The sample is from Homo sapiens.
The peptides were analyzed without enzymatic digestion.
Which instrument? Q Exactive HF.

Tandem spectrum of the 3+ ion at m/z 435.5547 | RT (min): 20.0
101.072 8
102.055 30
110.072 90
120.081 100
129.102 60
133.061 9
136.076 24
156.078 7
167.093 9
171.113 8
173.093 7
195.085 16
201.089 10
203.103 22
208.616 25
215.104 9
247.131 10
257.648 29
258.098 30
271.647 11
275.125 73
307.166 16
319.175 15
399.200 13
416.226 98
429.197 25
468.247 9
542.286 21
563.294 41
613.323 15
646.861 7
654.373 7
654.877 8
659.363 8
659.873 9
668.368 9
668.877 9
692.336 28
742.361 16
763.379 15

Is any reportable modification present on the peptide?
The answer is no.

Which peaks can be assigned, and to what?
319.175 y3 +SRG | 416.226 y4 +P | 208.616 y4^2 | 563.294 y5 +F | 692.336 y6 +E | 763.379 y7 +A | 275.125 b2 +HH | 429.197 b4 +PG | 215.104 b4^2 | 542.286 b5 +I | 271.647 b5^2 | 613.323 b6 +A | 307.166 b6^2 | 742.361 b7 +E | 399.200 y4-NH3 | 247.131 a2 | 171.113 int. GI | 173.093 int. AE-CO | 201.089 int. AE | 468.247 int. PGIAE | 102.055 E immonium | 110.072 H immonium | 120.081 F immonium

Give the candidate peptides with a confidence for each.
1. HHPGIAEFPSRG	almost certain, 99%